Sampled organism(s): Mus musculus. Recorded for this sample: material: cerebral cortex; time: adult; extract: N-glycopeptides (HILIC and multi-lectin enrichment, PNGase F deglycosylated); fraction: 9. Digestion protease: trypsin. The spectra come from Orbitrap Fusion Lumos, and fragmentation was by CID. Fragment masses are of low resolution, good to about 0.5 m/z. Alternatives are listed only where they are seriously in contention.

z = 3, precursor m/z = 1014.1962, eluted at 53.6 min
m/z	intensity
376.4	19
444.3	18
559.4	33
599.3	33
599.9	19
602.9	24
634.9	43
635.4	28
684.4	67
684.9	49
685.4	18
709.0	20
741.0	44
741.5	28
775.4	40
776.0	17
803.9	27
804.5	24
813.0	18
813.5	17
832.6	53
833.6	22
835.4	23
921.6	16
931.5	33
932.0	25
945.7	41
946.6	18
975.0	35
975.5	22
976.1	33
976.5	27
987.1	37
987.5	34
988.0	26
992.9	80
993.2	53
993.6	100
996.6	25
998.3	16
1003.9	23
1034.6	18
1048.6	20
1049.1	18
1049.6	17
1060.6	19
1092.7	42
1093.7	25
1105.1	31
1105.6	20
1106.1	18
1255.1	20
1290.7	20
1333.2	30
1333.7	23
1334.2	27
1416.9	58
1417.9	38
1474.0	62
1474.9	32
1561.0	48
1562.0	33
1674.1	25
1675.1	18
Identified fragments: 376.4 y1, 832.6 y5, 945.7 y6, 1092.7 y7, 1416.9 y10, 709.0 y10(2+), 1474.0 y11, 1561.0 y12, 1674.1 y13, 444.3 b2, 559.4 b3, 835.4 b5, 1060.6 b7, 599.3 b8(2+), 634.9 b9(2+), 684.4 b10(2+), 741.0 b11(2+), 813.0 b13(2+), 975.0 b16(2+), 1048.6 b17(2+), 1105.1 b18(2+), 1333.2 b22(2+), 803.9 b13-H2O(2+), 833.6 y5 iso1, 946.6 y6 iso1, 1093.7 y7 iso1, 1417.9 y10 iso1, 1474.9 y11 iso1, 1562.0 y12 iso1, 1675.1 y13 iso1
Likeliest peptide: (+229.16)-VDDEM(+15.99)PQHAVLSGPNLFINN(+0.98)LNK(+229.16) [55%] or (+229.16)-VDDEM(+15.99)PQHAVLSGPNLFINNLN(+0.98)K(+229.16) [25%] or (+229.16)-VDDEM(+15.99)PQHAVLSGPNLFIN(+0.98)NLNK(+229.16) [15%]
The site of the modification is ambiguous.
Source protein: Cell adhesion molecule 1 (Cadm1, Q8R5M8)
Location: 286-308
Protein's organism: Mus musculus
Observed mass: 3039.567 Da